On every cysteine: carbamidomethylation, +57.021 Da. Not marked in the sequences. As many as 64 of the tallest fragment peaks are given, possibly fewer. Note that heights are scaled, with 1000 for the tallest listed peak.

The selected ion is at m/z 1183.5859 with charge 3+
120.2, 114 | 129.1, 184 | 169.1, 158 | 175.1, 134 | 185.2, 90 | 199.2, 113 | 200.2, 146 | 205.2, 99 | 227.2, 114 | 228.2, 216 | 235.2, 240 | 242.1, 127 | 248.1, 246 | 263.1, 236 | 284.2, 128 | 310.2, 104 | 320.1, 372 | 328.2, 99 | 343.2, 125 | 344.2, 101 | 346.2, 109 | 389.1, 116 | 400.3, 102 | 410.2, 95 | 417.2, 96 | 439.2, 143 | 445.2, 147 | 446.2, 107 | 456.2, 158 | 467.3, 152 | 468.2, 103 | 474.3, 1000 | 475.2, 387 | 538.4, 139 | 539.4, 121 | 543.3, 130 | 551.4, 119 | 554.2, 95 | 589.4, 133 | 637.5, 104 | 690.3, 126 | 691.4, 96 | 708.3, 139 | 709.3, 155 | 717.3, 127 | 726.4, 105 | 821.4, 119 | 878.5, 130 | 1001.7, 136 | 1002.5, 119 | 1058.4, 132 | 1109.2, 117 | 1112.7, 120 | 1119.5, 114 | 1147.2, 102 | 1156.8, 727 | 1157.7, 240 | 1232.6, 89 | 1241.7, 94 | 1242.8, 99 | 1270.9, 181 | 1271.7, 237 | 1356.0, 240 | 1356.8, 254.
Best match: DFGFSTAIGIGGDPVIGTTHIDAIEAFEKDPETK (very likely)
Monoisotopic mass: 3547.7359 Da
Mass error: +0.0 ppm
Share of listed intensity explained: 42%
Backbone bonds with an ion: 12 of 33
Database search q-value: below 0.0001
Protein: Succinate--CoA ligase [ADP-forming] subunit alpha (sucD, A0R3M3)
Position in protein: 178-211
Organism: Mycolicibacterium smegmatis
Order not fixed by the main ion series: D1-F2, T6-A7, G9-I10, G11-I16, G17-E28, P31-E32, T33-K34
Annotated peaks:
  120.2 imm(F)
  129.1 y1-18
  248.1 y2
  263.1 b2
  320.1 b3
  439.2 a4
  456.2 y4-18
  467.3 b4
  474.3 y4
  475.2 y4 iso1
  554.2 b5
  589.4 y5
  708.3 b7-18
  717.3 y6
  726.4 b7
  821.4 b8-18
  1001.7 y18(2+)
  1058.4 y19(2+) or b31(3+)
  1147.2 y21-18(2+)
  1270.9 y24(2+)
  1356.0 y26(2+)

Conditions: This one is from Mycolicibacterium smegmatis. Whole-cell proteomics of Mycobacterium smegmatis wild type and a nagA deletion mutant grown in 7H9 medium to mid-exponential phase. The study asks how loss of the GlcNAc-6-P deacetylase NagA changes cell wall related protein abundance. The peptides come from proteins digested with trypsin. Instrument = Orbitrap Fusion. Fragment tolerance: 0.5 m/z.